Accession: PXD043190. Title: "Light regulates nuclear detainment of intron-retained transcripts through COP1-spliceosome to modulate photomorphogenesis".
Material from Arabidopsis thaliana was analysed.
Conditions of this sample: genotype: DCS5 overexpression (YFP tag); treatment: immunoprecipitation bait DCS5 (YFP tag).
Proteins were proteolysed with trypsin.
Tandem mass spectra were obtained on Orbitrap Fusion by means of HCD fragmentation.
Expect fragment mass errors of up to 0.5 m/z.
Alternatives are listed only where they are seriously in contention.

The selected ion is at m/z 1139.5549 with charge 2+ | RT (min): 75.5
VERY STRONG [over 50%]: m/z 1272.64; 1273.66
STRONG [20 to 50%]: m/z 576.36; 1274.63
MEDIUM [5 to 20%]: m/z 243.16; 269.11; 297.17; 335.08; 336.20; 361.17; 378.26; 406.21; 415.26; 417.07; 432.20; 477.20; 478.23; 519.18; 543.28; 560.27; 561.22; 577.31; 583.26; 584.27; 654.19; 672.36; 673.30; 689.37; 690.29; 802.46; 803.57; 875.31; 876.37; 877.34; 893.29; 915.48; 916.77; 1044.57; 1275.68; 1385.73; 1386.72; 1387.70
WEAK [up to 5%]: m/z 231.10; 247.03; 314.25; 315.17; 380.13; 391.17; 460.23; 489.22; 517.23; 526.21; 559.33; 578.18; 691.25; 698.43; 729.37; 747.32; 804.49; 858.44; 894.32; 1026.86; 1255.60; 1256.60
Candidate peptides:
1. YGNAATEGEIPMELLLGQSER, very strong
Mods: none
Elemental formula: C97H156N26O35S
Calculated mass: 2277.0947 Da
Precursor mass error: +0.2 ppm
Bond coverage: 12 of 20
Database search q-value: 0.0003
Observed mass: 2277.095 Da
Stretches of unproven order: Y1-N3, T6-E9, P11-M12, S19-R21
Assigned peaks: 335.08 [b3] | 378.26 [a4] | 391.17 [y3] | 406.21 [b4] | 460.23 [b5-NH3] | 477.20 [b5] | 519.18 [y4] | 559.33 [y5-NH3] | 560.27 [b6-H2O] | 576.36 [y5] | 577.31 [y5 isotope] | 672.36 [y6-NH3] | 673.30 [y6-NH3 isotope] | 689.37 [y6] | 747.32 [b8-NH3] | 802.46 [y7] | 803.57 [y7 isotope] | 875.31 [b9-H2O] | 893.29 [b9] | 894.32 [b9 isotope] | 915.48 [y8] | 1044.57 [y9] | 1255.60 [y11-NH3] | 1272.64 [y11] | 1273.66 [y11 isotope] | 1385.73 [y12] | 1386.72 [y12 isotope]